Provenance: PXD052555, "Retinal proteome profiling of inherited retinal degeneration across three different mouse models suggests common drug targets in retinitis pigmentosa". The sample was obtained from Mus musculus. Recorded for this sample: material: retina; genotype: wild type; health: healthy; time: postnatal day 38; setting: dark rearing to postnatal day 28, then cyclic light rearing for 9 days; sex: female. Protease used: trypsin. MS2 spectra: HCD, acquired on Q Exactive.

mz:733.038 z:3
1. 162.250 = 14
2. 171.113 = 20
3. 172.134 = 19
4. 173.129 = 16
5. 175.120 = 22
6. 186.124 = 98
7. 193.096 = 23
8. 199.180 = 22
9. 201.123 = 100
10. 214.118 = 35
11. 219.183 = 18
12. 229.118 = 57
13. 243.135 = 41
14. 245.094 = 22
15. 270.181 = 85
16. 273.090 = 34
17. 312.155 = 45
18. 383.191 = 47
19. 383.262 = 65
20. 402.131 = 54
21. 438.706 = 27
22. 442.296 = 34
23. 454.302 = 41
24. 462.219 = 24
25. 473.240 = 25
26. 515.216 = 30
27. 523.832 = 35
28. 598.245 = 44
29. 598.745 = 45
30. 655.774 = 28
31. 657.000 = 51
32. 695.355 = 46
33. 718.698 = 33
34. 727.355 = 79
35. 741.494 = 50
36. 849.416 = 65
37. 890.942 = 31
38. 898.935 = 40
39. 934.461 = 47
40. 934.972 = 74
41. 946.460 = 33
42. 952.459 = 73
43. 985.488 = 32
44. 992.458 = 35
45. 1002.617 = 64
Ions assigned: y1 +R = 175.12, y7 = 741.49, y9 +NF = 1002.62, y16++ = 849.42, y17++ +V = 898.94, y18++ +A = 934.46, y19+++ +T = 657.00, b2 +DL = 229.12, b3-H2O = 312.16, b4-H2O = 383.19, a2 = 201.12, parent-NH3+++ = 727.36
Suggested sequence: DLTAVSNNAGVDNFGLGLLLR with a calcium ion in place of two protons (+37.947 Da) (unlocalised)
Posterior probability: 40%